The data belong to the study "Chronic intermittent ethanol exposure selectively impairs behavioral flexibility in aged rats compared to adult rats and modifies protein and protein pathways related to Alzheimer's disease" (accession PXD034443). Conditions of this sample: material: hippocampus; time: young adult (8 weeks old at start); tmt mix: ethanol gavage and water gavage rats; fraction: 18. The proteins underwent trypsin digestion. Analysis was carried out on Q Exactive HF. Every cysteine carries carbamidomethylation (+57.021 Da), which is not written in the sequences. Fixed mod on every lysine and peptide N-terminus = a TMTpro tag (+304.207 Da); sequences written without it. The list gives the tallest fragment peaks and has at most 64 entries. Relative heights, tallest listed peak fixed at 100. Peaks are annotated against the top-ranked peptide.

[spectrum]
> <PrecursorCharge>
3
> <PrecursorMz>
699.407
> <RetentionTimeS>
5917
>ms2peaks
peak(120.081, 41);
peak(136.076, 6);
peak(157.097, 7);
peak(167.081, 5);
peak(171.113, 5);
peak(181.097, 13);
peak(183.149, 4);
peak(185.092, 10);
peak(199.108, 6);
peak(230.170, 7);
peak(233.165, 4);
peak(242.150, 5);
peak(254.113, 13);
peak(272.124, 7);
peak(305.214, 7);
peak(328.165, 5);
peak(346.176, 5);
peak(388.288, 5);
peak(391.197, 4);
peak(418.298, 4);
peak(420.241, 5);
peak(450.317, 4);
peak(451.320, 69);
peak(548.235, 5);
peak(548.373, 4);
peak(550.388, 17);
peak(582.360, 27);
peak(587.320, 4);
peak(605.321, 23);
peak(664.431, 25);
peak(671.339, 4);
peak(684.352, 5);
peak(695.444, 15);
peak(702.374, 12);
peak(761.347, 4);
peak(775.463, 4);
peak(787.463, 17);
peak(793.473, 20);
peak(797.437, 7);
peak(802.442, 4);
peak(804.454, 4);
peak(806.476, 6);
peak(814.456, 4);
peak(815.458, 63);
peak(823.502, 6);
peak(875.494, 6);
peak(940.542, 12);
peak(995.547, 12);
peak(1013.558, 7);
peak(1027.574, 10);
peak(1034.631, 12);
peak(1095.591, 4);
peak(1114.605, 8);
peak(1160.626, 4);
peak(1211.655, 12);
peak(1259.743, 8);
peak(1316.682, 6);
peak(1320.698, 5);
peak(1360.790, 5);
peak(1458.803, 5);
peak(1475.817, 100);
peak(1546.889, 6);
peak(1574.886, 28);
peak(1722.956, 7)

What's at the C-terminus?
Lysine, i.e. K.

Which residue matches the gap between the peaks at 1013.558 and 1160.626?
The gap comes to 147.068. The residue that fits is phenylalanine (F), residue mass 147.068.

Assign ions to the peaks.
120.081 -> immonium F, 305.214 -> whole tag, 328.165 -> internal-PTF-H2O, 346.176 -> internal-PTF, 420.241 -> b(1), 451.320 -> y(1), 582.360 -> y(2), 587.320 -> internal-PTFLQ, 605.321 -> b(3), 695.444 -> y(3), 702.374 -> b(4), 787.463 -> a(5), 806.476 -> y(4)-NH3, 815.458 -> b(5), 823.502 -> y(4), 995.547 -> b(7)-H2O, 1013.558 -> b(7), 1160.626 -> b(8)

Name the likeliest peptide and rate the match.
DQGPLPTFLQLMK [99%]

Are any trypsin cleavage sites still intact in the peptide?
No missed sites.

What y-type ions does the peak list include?
y1, y2, y3 and y4.

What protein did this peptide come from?
PNMA family member 2 (Pnma2, D4A068), residues 317 to 329.